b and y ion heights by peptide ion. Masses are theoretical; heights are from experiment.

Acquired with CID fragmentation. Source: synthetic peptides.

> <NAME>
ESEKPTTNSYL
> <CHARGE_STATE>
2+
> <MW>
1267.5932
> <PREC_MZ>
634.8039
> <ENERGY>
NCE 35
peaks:
217.08	4% b2
295.17	28% y2
346.12	13% b3
382.20	13% y3
444.21	4% b8++
474.22	21% b4
487.72	12% b9++
496.24	15% y4
526.77	12% y9++
569.26	100% b10++
570.28	14% y10++
571.27	10% b5
597.29	17% y5
672.32	10% b6
698.34	3% y6
773.37	15% b7
795.39	53% y7
887.41	26% b8
923.48	19% y8
974.44	56% b9
1052.53	13% y9
1137.51	12% b10

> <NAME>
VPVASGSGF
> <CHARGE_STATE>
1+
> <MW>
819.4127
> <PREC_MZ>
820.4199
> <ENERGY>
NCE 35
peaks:
296.20	8% b3
310.14	6% y3
367.23	50% b4
454.19	65% y5
511.29	36% b6
525.23	100% y6
598.32	45% b7
624.30	12% y7
655.34	59% b8
721.35	70% y8

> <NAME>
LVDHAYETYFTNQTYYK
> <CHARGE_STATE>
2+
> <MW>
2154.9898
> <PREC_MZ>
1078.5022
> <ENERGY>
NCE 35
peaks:
310.18	4% y2
328.19	2% b3
465.25	9% b4
473.24	5% y3
532.76	5% y8++
536.28	42% b5
574.29	16% y4
614.29	11% y9++
620.29	7% b10++
664.81	6% y10++
699.35	24% b6
702.35	10% y5
727.83	2% b12++
729.33	4% y11++
791.86	4% b13++
816.39	16% y6
828.39	38% b7
842.39	4% b14++
846.38	2% y13++
914.91	50% y14++
917.44	53% y7
923.92	5% b15++
929.44	27% b8
972.43	25% y15++
1005.45	11% b16++
1021.96	8% y16++
1064.50	74% y8
1092.50	16% b9
1227.57	51% y9
1239.57	30% b10
1328.62	85% y10
1340.62	24% b11
1454.66	3% b12
1457.66	66% y11
1582.72	5% b13
1620.72	100% y12
1683.76	4% b14
1691.76	41% y13
1828.82	12% y14
1846.83	23% b15

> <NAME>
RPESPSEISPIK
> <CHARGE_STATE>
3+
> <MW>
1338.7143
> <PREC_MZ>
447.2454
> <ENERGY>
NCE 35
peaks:
147.11	6% y1
254.16	10% b2
260.20	6% y2
279.19	10% y5++
284.15	10% b5++
327.66	32% b6++
343.71	10% y6++
357.25	23% y3
383.20	81% b3
392.19	42% b7++
435.75	100% y8++
444.28	13% y4
470.24	42% b4
492.24	16% b9++
540.77	3% b10++
543.79	3% y10++
557.37	68% y5
567.29	6% b5
597.31	19% b11++
654.32	10% b6
686.41	29% y6
773.44	6% y7
783.36	29% b7

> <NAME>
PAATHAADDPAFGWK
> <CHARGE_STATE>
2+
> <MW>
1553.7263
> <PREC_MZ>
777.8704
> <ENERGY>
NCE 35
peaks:
240.13	2% b3
333.19	2% y2
341.18	7% b4
390.21	6% y3
410.70	1% y7++
425.69	1% b9++
468.22	2% y8++
474.21	1% b10++
478.24	15% b5
503.74	2% y9++
509.73	2% b11++
537.28	6% y4
539.25	1% y10++
549.28	19% b6
583.27	2% b12++
608.32	18% y5
611.78	6% b13++
620.32	9% b7
658.31	9% y12++
693.83	9% y13++
704.82	5% b14++
705.37	100% y6
729.34	9% y14++
735.34	22% b8
820.40	20% y7
850.37	71% b9
935.43	12% y8
1006.46	33% y9
1018.46	6% b11
1077.50	45% y10
1165.53	8% b12
1214.56	12% y11
1222.55	6% b13
1315.61	3% y12
1408.63	6% b14

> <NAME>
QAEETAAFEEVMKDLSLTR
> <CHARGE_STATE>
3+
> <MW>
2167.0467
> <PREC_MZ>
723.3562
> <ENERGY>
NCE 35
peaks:
276.17	3% y2
329.15	4% b3
389.25	9% y3
416.75	7% y7++
458.19	3% b4
476.28	22% y4
482.27	15% y8++
531.80	6% y9++
559.24	16% b5
589.37	28% y5
596.32	38% y10++
630.27	7% b6
660.85	32% y11++
701.31	24% b7
704.39	60% y6
732.84	4% b13++
734.38	31% y12++
769.90	97% y13++
790.35	6% b14++
805.42	94% y14++
832.49	26% y7
846.89	3% b15++
848.38	4% b8
855.94	100% y15++
890.41	3% b16++
920.46	56% y16++
946.95	3% b17++
963.53	25% y8
977.42	6% b9
984.98	84% y17++
997.47	4% b18++
1020.50	10% y18++
1062.60	3% y9
1106.46	1% b10
1191.64	1% y10
1205.53	3% b11
1320.68	1% y11

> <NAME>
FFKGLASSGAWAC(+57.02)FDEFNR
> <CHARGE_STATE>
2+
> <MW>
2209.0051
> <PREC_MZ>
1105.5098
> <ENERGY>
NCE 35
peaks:
423.24	6% b3
436.23	11% y3
480.26	8% b4
483.76	6% b10++
565.27	50% y4
593.34	22% b5
622.76	3% y9++
658.28	6% y10++
664.38	36% b6
680.30	19% y5
692.33	6% b13++
730.31	6% y12++
751.41	28% b7
765.86	3% b14++
823.38	3% b15++
827.37	31% y6
838.45	22% b8
865.88	8% y15++
887.90	8% b16++
895.47	8% b9
958.44	92% y17++
961.43	14% b17++
966.50	33% b10
987.40	81% y7
1018.45	8% b18++
1031.98	17% y18++
1058.44	89% y8
1152.58	36% b11
1223.62	44% b12
1244.52	100% y9
1315.55	36% y10
1372.57	69% y11
1383.65	8% b13
1459.61	61% y12
1530.72	14% b14
1546.64	89% y13
1617.68	69% y14
1645.75	31% b15
1730.76	17% y15
1774.79	17% b16
1787.78	44% y16
1921.86	14% b17

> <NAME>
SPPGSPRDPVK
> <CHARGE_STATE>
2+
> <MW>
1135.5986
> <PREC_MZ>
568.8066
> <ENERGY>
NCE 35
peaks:
185.09	2% b2
246.18	1% y2
343.23	47% y3
426.20	2% b5
428.24	2% y8++
476.76	100% y9++
495.75	4% b10++
523.25	1% b6
525.29	17% y10++
711.41	6% y6
794.38	44% b8
798.45	2% y7
855.47	1% y8
952.52	8% y9
990.50	4% b10

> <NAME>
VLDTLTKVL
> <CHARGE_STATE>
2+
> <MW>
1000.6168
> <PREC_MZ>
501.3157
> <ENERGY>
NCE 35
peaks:
213.16	23% b2
230.66	3% y4++
231.17	21% y2
328.19	10% b3
359.27	10% y3
386.23	12% b7++
429.23	14% b4
435.77	63% b8++
451.78	2% y8++
460.31	37% y4
542.32	23% b5
573.40	11% y5
643.37	11% b6
674.44	14% y6
771.46	50% b7
789.47	67% y7
870.53	100% b8
902.56	3% y8

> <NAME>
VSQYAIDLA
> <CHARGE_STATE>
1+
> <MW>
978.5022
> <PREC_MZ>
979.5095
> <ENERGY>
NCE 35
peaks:
549.27	6% b5
662.35	20% b6
665.35	3% y6
777.38	24% b7
793.41	2% y7
890.46	100% b8

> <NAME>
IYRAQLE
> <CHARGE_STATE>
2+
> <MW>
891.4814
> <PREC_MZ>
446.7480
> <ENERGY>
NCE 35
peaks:
148.06	32% y1
252.65	1% b4++
261.14	49% y2
277.15	14% b2
308.67	3% y5++
316.68	8% b5++
373.22	57% b6++
389.20	6% y3
390.21	4% y6++
433.26	15% b3
460.24	4% y4
504.29	8% b4
616.34	48% y5
632.35	77% b5
745.44	100% b6
779.40	14% y6